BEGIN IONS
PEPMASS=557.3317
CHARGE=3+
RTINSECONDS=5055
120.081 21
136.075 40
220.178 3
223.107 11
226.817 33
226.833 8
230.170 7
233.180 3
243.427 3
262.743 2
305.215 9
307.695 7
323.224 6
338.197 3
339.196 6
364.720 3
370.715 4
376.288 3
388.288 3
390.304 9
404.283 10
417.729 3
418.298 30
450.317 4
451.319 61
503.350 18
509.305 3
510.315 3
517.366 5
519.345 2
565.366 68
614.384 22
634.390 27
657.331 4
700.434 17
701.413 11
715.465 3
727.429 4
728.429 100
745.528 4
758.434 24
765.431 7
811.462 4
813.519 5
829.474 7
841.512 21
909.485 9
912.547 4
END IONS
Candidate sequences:
- [+304.2071]-IFYLAGSYK[+304.2071] 0.50
- [+304.2071]-LFYLAGSYK[+304.2071] 0.50
Ion assignments, assuming the first:
imm(F): 120.081
imm(Y): 136.075
intact tag: 305.215
y(2)++: 307.695
y(4)-H2O++: 370.715
a(1): 390.304
b(1): 418.298
y(1): 451.319
b(2): 565.366
y(2): 614.384
a(3): 700.434
y(3): 701.413
b(3): 728.429
y(4): 758.434
y(5)-H2O: 811.462
a(4): 813.519
y(5): 829.474
b(4): 841.512
b(5): 912.547

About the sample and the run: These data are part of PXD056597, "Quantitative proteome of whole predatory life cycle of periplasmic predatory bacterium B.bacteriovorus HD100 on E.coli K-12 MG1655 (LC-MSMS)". Sample origin: Bdellovibrio bacteriovorus HD100. The peptides result from digestion with trypsin. Spectra from Orbitrap Fusion Lumos.